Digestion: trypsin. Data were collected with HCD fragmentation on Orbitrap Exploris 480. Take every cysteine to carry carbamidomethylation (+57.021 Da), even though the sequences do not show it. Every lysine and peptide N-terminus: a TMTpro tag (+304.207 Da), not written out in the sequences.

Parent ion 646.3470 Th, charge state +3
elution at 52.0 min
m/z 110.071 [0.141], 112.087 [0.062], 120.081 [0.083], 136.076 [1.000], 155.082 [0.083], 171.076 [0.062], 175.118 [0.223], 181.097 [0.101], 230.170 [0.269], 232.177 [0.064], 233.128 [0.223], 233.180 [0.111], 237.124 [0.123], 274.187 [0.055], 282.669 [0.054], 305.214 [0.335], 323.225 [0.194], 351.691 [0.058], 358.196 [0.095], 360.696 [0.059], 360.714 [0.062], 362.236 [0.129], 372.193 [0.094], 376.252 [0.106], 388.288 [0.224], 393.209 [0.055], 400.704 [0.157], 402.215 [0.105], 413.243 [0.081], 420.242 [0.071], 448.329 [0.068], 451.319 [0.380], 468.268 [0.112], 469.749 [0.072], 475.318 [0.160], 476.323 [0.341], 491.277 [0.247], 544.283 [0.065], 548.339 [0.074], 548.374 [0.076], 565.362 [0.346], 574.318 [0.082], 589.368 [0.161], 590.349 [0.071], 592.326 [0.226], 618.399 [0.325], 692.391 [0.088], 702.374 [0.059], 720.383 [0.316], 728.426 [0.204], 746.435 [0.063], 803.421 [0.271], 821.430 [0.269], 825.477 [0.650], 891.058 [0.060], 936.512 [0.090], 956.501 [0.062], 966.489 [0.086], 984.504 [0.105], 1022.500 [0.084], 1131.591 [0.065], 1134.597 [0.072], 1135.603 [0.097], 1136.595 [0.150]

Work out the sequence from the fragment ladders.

At charge 3+, a precursor m/z of 646.3470 gives a neutral mass of 1936.019 Da.

y ladder from the C-terminus, baseline water + proton = 19.018:
y1 451.319: +432.301 = K(+304.21)
y2 565.362: +114.043 = N
y3 728.426: +163.064 = Y
y4 825.477: +97.051 = P
From the end of the y ladder to the whole peptide (MH+): 1111.55 = residues left unassigned

b series, read from the N-terminus, starting from a proton (1.007):
b1 376.252: +375.245 = A with the terminal +304.21
b2 491.277: +115.025 = D
b3 592.326: +101.049 = T
b4 720.383: +128.057 = Q
b5 821.430: +101.047 = T

Across the two ladders, b 821.430 to the complement of y 825.477: 291.13 = a gap, perhaps Q + Y

Partial sequence: ADTQT<291.13>PYNK.

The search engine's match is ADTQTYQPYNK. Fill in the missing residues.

YQ weighs 291.122, for the gap of 291.13.
Peptide mass: 1936.019 Da (calculated).

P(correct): 99%
Peak identities: [(136.076, "Imm-Y"), (305.214, "intact tag"), (376.252, "b1"), (413.243, "y4^2+"), (451.319, "y1"), (491.277, "b2"), (548.339, "y2-17"), (565.362, "y2"), (574.318, "b3-18"), (592.326, "b3"), (692.391, "a4"), (702.374, "b4-18"), (720.383, "b4"), (728.426, "y3"), (803.421, "b5-18"), (821.430, "b5"), (825.477, "y4"), (936.512, "y5-17"), (966.489, "b6-18")]